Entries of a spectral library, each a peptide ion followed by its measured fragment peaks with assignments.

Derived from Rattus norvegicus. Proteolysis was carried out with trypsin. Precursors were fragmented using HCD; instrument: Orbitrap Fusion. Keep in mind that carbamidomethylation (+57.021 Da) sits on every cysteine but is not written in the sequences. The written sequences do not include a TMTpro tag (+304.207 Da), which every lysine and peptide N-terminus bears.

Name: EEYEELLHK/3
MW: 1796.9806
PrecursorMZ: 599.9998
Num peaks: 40
136.076 154 immonium Y
156.077 76
159.077 62
166.061 55
173.499 218
175.119 98
223.156 54 LH-CO internal
230.171 94
251.151 108 LH internal
259.093 82 EE internal
285.688 68
293.114 68 EY internal
294.192 54
294.694 839 y2^2
303.178 101
305.215 215 cleaved tag
327.130 92
351.236 134 y3^2
388.288 156
434.258 181 b1
451.320 999 y1
563.300 358 b2
588.379 711 y2
606.379 74
636.858 140
671.420 131
698.368 72 a3
701.463 180 y3
705.447 89
726.363 292 b3
742.458 230
819.931 60
821.439 55
821.939 69
855.406 468 b4
855.541 105
956.453 100 a5
984.448 853 b5
1097.532 273 b6
1210.615 90 b7
Est. probability: 99%

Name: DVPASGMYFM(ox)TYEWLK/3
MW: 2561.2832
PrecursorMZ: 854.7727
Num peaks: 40
120.081 185 immonium F
136.076 303 immonium Y
159.092 144 immonium W
173.497 153
173.502 172
219.113 127
230.170 223
232.177 58
233.180 74
247.107 95
305.214 232 cleaved tag
323.225 77
348.256 92
376.150 159
388.288 92
407.225 72
418.298 124
420.241 417 b1
451.320 999 y1
491.315 69 a2
519.310 504 b2
525.283 394
539.280 61
548.372 73
564.404 467 y2
598.817 472
599.319 583
612.815 145
613.316 156
687.400 115 b4
720.355 95
750.483 221 y3
774.432 93 b5
831.453 223 b6
852.478 61
879.525 147 y4
918.595 71
935.499 75
962.494 120 b7
1042.589 51 y5
Est. probability: 85%

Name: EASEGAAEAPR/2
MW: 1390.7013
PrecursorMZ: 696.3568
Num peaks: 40
140.082 55
173.499 214
175.119 172 y1
210.010 131
227.036 999
230.170 129
233.180 56
244.063 128
255.145 335 y2-NH3
272.172 203 y2
305.214 84 cleaved tag
326.182 88 y3-NH3
343.209 433 y3
389.699 111
399.210 58
406.262 67 a1
425.218 52
434.257 147 b1
505.294 59 b2
568.396 126
574.847 91
671.347 270 y7
721.368 71 b4
778.391 71 b5
849.427 115 b6
887.422 60 y9
920.464 94 b7
958.458 195 y10
1049.505 92 b8
1162.544 58
1214.544 56
1216.555 52
1217.562 69
1218.564 77
1230.572 219
1231.572 279
1233.581 320
1235.583 415
1236.588 676
1261.573 51
Est. probability: 99%

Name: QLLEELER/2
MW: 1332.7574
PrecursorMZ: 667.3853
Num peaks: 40
120.081 91
158.092 131 y1-NH3
173.500 174
175.119 999 y1
195.088 86
230.170 182
237.174 701
243.134 135
269.124 102
301.695 166
305.214 224 cleaved tag
322.241 151
372.176 95 LEE internal
405.278 168 a1
417.245 301 y3
428.266 140
433.273 344 b1
451.320 113
460.266 107
492.293 97
518.362 91 a2
546.288 298 y4
546.357 308 b2
630.377 98
659.441 184 b3
788.414 110 y6
788.483 212 b4
823.429 127
872.964 108
901.498 162 y7
917.525 250 b5
970.004 90
1156.602 116
1161.622 111
1172.627 298
1173.627 620
1176.637 481
1177.641 573
1178.644 723
1289.636 83
Est. probability: 98%